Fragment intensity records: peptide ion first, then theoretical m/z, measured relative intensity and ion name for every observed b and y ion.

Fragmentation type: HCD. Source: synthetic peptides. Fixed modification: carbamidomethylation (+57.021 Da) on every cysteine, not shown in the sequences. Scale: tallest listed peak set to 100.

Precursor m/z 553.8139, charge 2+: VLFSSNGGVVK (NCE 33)
147.113 4 y1
213.160 38 b2
246.181 6 y2
345.250 3 y3
360.228 2 b3
402.271 4 y4
447.738 1 y9^2+
459.293 8 y5
573.336 6 y6
660.367 23 y7
747.400 55 y8
894.468 100 y9
1007.552 10 y10

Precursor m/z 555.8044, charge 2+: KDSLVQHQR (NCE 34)
175.119 38 y1
303.178 9 y2
331.161 37 b3
334.185 10 y5^2+
390.727 14 y6^2+
440.236 32 y3
444.245 17 b4
568.295 64 y4
667.363 92 y5
780.448 100 y6

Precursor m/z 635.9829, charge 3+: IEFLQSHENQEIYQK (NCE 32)
138.089 2 y2^2+
147.113 82 y1
243.134 91 b2
275.171 24 y2
276.163 25 y4^2+
390.202 17 b3
438.235 51 y3
503.286 2 b4
526.256 1 y8^2+
594.786 7 y9^2+
631.345 7 b5
638.302 6 y10^2+
678.315 3 b11^2+
680.361 11 y5
702.331 16 y11^2+
758.873 14 y12^2+
816.389 2 b13^2+
832.407 100 y13^2+
880.418 5 b14^2+
896.929 21 y14^2+
922.463 18 y7
1051.505 8 y8
1098.521 1 b9
1188.564 14 y9
1226.580 18 b10
1275.596 21 y10
1355.623 1 b11
1403.655 2 y11
1631.770 2 b13

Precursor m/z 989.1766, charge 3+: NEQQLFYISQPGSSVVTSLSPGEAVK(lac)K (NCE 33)
147.113 15 y1
244.093 12 b2
347.229 56 y2
372.151 25 b3
400.729 6 y7^2+
444.245 4 y8^2+
446.297 15 y3
500.210 25 b4
517.334 19 y4
613.294 35 b5
646.377 5 y5
703.398 9 y6
760.362 23 b6
800.451 100 y7
857.965 13 y17^2+
887.483 84 y8
923.426 21 b7
1000.567 20 y9
1036.510 16 b8
1087.599 28 y10
1123.542 6 b9
1188.647 48 y11
1251.600 8 b10
1287.715 36 y12
1386.784 20 y13
1473.816 3 y14
1714.922 9 y17

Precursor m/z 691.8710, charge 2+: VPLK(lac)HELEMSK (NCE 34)
147.113 22 y1
197.128 25 b2
234.145 40 y2
304.160 3 y5^2+
310.213 5 b3
365.185 23 y3
437.210 3 y7^2+
445.261 3 b7^2+
494.228 11 y4
509.782 6 b8^2+
510.329 10 b4
537.268 15 y8^2+
593.810 9 y9^2+
607.312 13 y5
642.337 100 y10^2+
647.388 7 b5
736.355 16 y6
776.430 9 b6
873.413 51 y7
889.514 7 b7
1018.557 16 b8
1073.530 33 y8
1149.597 6 b9
1186.614 18 y9
1236.629 2 b10
1283.666 10 y10

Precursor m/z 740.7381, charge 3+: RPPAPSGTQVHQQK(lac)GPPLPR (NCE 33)
175.119 27 y1
272.172 31 y2
290.184 4 y5^2+
382.706 5 b8^2+
422.251 9 b4
446.735 20 b9^2+
482.309 9 y4
496.270 5 b10^2+
546.812 5 y9^2+
564.799 47 b11^2+
579.361 50 y5
615.341 52 y10^2+
628.828 47 b12^2+
636.383 90 y6
663.357 7 b7
692.858 47 b13^2+
728.905 4 y12^2+
764.405 11 b8
779.428 10 y13^2+
792.916 30 b14^2+
821.426 30 b15^2+
836.499 53 y7
892.464 50 b9
899.982 8 y16^2+
918.479 4 b17^2+
964.557 100 y8
975.021 5 b18^2+
984.026 6 y18^2+
991.532 81 b10
1032.553 24 y19^2+
1092.616 83 y9
1128.591 29 b11
1229.675 45 y10
1328.743 6 y11

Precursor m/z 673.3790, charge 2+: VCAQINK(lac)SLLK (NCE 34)
147.113 31 y1
260.197 20 y2
373.281 11 y3
460.313 24 y4
543.784 7 b9^2+
660.429 17 y5
774.472 66 y6
887.556 65 y7
1015.615 47 y8
1086.652 100 y9

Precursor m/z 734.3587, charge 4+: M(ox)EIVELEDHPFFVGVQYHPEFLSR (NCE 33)
175.119 12 y1
262.151 4 y2
277.085 35 b2
326.177 12 y5^2+
374.703 8 y6^2+
375.235 3 y3
390.169 36 b3
443.233 9 y7^2+
489.238 2 b4
522.303 12 y4
524.764 3 y8^2+
588.793 4 y9^2+
608.314 3 y15^3+
618.280 3 b5
638.328 2 y10^2+
651.346 5 y5
654.000 4 y16^3+
666.838 10 y11^2+
692.343 2 y17^3+
716.373 8 y12^2+
729.679 3 b18^3+
731.364 4 b6
735.357 12 y18^3+
748.399 100 y6
773.052 10 y19^3+
789.907 8 y13^2+
805.044 1 b20^3+
816.066 11 y20^3+
849.089 20 y21^3+
863.441 7 y14^2+
885.458 26 y7
886.783 6 y22^3+
911.967 24 y15^2+
980.497 3 y16^2+
1038.010 2 y17^2+
1048.521 18 y8
1102.532 2 y18^2+
1142.541 2 b19^2+
1159.074 3 y19^2+
1176.580 12 y9
1275.648 3 y10
1332.670 12 y11
1431.738 5 y12
1578.806 2 y13
1822.927 2 y15

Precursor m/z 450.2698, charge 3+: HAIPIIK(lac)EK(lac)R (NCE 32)
175.119 35 y1
209.103 29 b2
210.124 11 b4^2+
322.187 89 b3
352.701 16 y4^2+
375.235 41 y2
409.243 10 y5^2+
419.240 34 b4
423.266 2 b7^2+
465.785 1 y6^2+
504.278 66 y3
514.311 3 y7^2+
532.324 78 b5
645.408 14 b6
704.394 100 y4
817.478 37 y5
845.524 1 b7
930.562 1 y6

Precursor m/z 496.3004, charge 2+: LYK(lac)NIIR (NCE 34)
175.119 37 y1
277.155 3 b2
288.203 14 y2
401.287 8 y3
439.758 8 y6^2+
477.271 4 b3
515.330 49 y4
591.314 4 b4
715.446 100 y5
878.509 44 y6

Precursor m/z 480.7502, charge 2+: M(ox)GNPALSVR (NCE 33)
175.119 19 y1
205.064 32 b2
274.187 3 y2
319.107 15 b3
321.700 10 y6^2+
361.219 12 y3
474.303 11 y4
487.197 1 b5
545.341 10 y5
600.281 1 b6
642.393 100 y6
756.436 9 y7
813.458 9 y8

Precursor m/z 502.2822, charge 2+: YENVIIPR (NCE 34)
175.119 48 y1
272.172 35 y2
293.113 38 b2
385.256 30 y3
407.156 25 b3
498.340 81 y4
506.225 4 b4
597.408 28 y5
711.451 100 y6
840.494 27 y7

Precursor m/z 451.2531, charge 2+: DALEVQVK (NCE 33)
147.113 45 y1
187.071 65 b2
246.181 41 y2
300.155 9 b3
358.221 8 y6^2+
374.240 31 y3
429.198 17 b4
473.308 82 y4
602.351 100 y5
715.435 56 y6